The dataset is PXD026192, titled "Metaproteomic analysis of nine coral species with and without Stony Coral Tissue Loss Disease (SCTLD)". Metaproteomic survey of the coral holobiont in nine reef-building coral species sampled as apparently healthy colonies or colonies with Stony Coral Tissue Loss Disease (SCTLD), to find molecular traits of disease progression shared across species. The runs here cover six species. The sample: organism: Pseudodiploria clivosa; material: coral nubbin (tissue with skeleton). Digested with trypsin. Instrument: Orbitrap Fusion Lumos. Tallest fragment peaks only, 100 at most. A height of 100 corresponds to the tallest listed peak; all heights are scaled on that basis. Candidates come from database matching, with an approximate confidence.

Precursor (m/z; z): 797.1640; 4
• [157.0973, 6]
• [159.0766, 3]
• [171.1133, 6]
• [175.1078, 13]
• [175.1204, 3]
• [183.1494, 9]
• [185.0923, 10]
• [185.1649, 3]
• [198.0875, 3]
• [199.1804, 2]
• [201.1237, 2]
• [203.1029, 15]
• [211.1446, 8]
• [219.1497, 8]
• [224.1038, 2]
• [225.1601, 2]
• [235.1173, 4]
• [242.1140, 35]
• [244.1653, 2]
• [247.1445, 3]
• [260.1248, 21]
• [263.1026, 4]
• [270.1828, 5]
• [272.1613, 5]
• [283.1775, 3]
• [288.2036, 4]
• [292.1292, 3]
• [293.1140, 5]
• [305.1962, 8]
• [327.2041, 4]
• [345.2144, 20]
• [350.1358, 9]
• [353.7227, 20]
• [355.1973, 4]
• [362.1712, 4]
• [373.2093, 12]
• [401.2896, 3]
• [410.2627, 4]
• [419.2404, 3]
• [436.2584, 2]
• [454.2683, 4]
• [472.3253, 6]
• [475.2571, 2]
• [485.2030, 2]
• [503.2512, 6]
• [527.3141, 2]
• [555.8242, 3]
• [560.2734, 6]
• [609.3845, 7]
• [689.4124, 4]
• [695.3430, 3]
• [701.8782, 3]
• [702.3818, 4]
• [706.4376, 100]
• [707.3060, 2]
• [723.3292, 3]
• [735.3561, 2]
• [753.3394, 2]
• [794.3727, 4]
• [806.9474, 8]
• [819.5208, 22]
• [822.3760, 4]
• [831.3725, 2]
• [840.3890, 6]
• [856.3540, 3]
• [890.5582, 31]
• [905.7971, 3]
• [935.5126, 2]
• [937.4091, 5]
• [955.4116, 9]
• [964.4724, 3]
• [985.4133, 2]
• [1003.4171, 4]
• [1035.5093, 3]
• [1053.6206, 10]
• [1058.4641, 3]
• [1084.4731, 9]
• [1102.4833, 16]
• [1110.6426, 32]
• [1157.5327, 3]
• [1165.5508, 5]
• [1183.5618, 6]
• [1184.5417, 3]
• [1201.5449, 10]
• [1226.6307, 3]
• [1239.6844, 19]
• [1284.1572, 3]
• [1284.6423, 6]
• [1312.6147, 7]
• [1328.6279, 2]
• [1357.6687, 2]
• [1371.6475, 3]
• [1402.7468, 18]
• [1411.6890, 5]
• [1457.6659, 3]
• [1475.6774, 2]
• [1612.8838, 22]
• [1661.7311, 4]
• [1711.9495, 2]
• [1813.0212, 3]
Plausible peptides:
- TTGIVFDSGDGVSHTVPIYEGYALPHAIIR (about even)
- TTGIVFDSGDGVSHTVPIYEGYALPHAILR (about even)
Annotation, taking the likeliest candidate:
int(GV): 157.0973
int(TG): 159.0766
int(GI): 171.1133
a2: 175.1078
y1: 175.1204
int(PI-CO): 183.1494
b2-H2O: 185.0923
int(TV): 201.1237
b2: 203.1029
int(PI): 211.1446
int(VF-CO): 219.1497
int(PH): 235.1173
b3-H2O: 242.1140
int(VF): 247.1445
b3: 260.1248
int(FD): 263.1026
int(GIV): 270.1828
int(TGI): 272.1613
y2: 288.2036
int(GYA): 292.1292
int(YE): 293.1140
y5(2+): 305.1962
a4: 345.2144
int(FDS): 350.1358
y6(2+): 353.7227
b4-H2O: 355.1973
int(VFD): 362.1712
b4: 373.2093
y3: 401.2896
y7(2+): 410.2627
int(ALPH): 419.2404
b5-H2O: 454.2683
y4: 472.3253
int(IVFD): 475.2571
int(PIYE): 503.2512
y9(2+): 527.3141
y10(2+): 555.8242
int(PIYEG): 560.2734
y5: 609.3845
y6-NH3: 689.4124
y12(2+): 701.8782
y12(2+) iso1: 702.3818
y6: 706.4376
y14(2+): 806.9474
y7: 819.5208
y8: 890.5582
y9: 1053.6206
y10: 1110.6426
y23(2+): 1226.6307
y11: 1239.6844
y24(2+): 1284.1572
b26(2+): 1357.6687
y12: 1402.7468
y14: 1612.8838
y15: 1711.9495
y16: 1813.0212